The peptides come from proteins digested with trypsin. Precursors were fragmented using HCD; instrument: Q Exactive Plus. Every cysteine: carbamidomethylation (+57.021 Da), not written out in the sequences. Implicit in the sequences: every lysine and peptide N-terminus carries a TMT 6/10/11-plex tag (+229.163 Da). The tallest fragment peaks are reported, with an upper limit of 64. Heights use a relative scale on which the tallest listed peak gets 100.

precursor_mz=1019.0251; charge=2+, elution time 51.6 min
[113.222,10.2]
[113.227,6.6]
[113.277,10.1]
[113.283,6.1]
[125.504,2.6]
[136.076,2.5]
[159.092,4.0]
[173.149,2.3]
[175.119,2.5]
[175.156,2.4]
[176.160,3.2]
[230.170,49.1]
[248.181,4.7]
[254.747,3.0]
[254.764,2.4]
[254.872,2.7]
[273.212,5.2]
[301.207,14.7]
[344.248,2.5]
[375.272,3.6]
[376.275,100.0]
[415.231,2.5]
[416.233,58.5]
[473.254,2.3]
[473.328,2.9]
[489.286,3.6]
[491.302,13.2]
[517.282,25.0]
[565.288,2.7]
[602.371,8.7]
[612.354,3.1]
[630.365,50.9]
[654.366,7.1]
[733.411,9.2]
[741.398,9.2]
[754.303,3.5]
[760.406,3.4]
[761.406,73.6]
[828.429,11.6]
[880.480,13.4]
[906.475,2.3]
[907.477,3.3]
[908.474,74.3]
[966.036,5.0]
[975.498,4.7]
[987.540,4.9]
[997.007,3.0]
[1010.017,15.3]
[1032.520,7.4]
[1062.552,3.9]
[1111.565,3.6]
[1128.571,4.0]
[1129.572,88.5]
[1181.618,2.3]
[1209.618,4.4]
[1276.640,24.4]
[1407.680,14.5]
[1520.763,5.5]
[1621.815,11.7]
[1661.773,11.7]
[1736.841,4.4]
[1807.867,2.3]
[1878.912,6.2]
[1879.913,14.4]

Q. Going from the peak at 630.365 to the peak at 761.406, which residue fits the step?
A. Peak-to-peak difference 131.041; matches methionine (M), residue mass 131.040.

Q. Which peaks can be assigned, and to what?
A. 376.275 (y1), 491.302 (y2), 654.366 (y3), 741.398 (y4), 828.429 (y5), 975.498 (y6), 1032.520 (y7), 1129.572 (y8), 565.288 (y8²⁺), 1276.640 (y9), 1407.680 (y10), 1520.763 (y11), 1621.815 (y12), 1736.841 (y13), 301.207 (b1), 416.233 (b2), 517.282 (b3), 630.365 (b4), 761.406 (b5), 908.474 (b6), 1062.552 (b8), 1209.618 (b9), 1661.773 (b13), 1111.565 (y8-H2O), 612.354 (b4-H2O), 273.212 (a1), 489.286 (a3), 602.371 (a4), 733.411 (a5), 880.480 (a6), 1181.618 (a9), 1010.017 (parent-H2O²⁺), 136.076 (imm(Y)), 230.170 (whole tag)

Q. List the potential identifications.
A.
#1 ADTLMFPGFSSYDK, 99%

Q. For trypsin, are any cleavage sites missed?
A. It has none.

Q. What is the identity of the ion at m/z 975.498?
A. The ion observed at m/z 975.498 is y6. It represents the last 6 residues (FSSYDK), charge 1+.